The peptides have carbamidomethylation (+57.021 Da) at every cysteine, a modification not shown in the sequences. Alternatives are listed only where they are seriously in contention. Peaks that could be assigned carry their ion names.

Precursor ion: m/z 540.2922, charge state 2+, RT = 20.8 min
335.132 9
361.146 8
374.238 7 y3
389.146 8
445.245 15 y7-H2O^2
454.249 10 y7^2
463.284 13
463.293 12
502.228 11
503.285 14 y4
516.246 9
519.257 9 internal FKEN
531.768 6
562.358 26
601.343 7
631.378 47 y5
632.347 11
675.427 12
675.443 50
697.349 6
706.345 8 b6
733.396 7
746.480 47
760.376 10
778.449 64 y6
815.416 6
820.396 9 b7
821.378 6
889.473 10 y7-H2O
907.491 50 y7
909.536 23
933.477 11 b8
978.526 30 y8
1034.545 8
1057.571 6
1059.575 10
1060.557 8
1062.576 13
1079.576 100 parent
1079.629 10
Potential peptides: {"TAEFKENIK": 0.99}
Mods: none
Elemental formula: C48H78N12O16
Theoretical neutral mass: 1078.5659 Da
Mass error: +3.7 ppm
Explained intensity: 53%
Protein: Protein translocase subunit SecA (secA, A0A3M7TCD5)
Protein positions: 49-57

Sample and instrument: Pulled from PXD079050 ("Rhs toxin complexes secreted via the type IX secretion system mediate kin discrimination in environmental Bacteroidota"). organism=Chryseobacterium nematophagum. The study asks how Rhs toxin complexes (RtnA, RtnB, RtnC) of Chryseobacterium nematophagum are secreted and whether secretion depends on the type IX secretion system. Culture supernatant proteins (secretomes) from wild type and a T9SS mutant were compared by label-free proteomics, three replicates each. For digestion, trypsin was used. Data were collected on timsTOF HT.